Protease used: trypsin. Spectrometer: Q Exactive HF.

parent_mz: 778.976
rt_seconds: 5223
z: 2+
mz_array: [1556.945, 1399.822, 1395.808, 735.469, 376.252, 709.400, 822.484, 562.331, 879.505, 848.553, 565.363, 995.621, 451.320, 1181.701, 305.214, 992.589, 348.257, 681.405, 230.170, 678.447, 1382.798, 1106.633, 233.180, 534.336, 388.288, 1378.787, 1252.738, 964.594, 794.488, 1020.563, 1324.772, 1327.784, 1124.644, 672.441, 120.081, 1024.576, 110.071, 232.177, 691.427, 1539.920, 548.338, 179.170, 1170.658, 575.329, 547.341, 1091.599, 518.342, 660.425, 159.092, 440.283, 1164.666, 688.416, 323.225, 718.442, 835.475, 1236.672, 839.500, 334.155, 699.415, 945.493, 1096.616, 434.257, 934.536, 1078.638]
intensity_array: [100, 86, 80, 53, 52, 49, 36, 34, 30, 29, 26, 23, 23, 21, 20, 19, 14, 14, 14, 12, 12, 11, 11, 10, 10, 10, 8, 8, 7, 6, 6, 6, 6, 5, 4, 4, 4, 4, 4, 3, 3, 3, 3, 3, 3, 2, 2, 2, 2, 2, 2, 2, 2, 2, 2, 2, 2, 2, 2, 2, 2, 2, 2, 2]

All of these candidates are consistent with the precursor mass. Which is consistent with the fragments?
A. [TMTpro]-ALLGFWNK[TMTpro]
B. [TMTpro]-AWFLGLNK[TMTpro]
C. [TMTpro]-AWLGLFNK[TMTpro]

(B)

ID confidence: secure, 99%
Fragment matches: 120.081 = immonium F; 159.092 = immonium W; 305.214 = whole tag; 334.155 = int WF; 348.257 = a1; 376.252 = b1; 451.320 = y1; 534.336 = a2; 548.338 = y2-NH3; 562.331 = b2; 565.363 = y2; 678.447 = y3; 681.405 = a3; 709.400 = b3; 718.442 = y4-NH3; 735.469 = y4; 794.488 = a4; 822.484 = b4; 848.553 = y5; 879.505 = b5; 964.594 = a6; 992.589 = b6; 995.621 = y6; 1078.638 = a7; 1106.633 = b7; 1164.666 = y7-NH3; 1181.701 = y7; 1556.945 = parent